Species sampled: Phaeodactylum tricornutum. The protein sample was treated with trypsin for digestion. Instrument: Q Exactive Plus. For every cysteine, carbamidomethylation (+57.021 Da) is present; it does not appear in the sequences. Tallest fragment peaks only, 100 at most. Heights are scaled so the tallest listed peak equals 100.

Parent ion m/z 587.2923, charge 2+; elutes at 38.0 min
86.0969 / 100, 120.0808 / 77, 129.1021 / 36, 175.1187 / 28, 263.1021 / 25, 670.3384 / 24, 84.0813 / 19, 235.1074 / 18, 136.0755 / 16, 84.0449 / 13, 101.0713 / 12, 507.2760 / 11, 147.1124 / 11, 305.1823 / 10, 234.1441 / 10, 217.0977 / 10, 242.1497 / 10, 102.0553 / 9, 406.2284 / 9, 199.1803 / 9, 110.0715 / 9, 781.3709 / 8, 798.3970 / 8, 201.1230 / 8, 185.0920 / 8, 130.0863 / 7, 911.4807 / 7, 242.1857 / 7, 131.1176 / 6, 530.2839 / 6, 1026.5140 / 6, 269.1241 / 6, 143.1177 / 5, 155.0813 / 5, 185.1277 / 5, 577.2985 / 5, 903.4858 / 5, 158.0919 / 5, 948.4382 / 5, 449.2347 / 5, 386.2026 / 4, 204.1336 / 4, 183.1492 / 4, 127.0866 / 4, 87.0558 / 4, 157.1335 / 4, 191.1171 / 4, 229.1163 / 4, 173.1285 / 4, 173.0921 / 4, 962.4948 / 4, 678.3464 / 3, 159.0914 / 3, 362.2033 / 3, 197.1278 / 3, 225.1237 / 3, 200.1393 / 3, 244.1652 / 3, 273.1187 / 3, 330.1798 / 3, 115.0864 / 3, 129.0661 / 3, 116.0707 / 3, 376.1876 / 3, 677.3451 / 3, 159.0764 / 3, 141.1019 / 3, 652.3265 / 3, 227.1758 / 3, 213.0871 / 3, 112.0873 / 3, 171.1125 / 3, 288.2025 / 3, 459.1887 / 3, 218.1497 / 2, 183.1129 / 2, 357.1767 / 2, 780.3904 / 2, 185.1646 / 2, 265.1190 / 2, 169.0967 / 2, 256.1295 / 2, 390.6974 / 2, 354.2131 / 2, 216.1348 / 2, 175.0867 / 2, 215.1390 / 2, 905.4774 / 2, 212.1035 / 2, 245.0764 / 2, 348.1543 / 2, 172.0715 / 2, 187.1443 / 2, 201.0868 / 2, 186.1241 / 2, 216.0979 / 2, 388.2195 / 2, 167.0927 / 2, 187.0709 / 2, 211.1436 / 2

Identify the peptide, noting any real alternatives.
FDLQYTTASK (secure, 99%)

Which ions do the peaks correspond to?
84.0449  Q-NH3 immonium
84.0813  K-NH3 immonium
86.0969  L/I immonium
101.0713  Q immonium
120.0808  F immonium
129.1021  y1-H2O
130.0863  y1-NH3
136.0755  Y immonium
147.1124  y1
155.0813  int TA-H2O
159.0764  int AS
173.0921  int TA
201.1230  int DL-CO
216.1348  y2-H2O
229.1163  int DL
234.1441  y2
235.1074  a2
242.1497  int LQ
263.1021  b2
265.1190  int YT
305.1823  y3
357.1767  int DLQ
376.1876  b3
388.2195  y4-H2O
390.6974  y7-H2O^2
406.2284  y4
507.2760  y5
652.3265  y6-H2O
670.3384  y6
780.3904  y7-H2O
781.3709  y7-NH3
798.3970  y7
911.4807  y8
1026.5140  y9

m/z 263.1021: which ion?
mz=263.1021; ion=b2; description=the first 2 residues (FD), charge 1+

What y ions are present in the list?
y1, y2, y3, y4, y5, y6, y7, y8 and y9.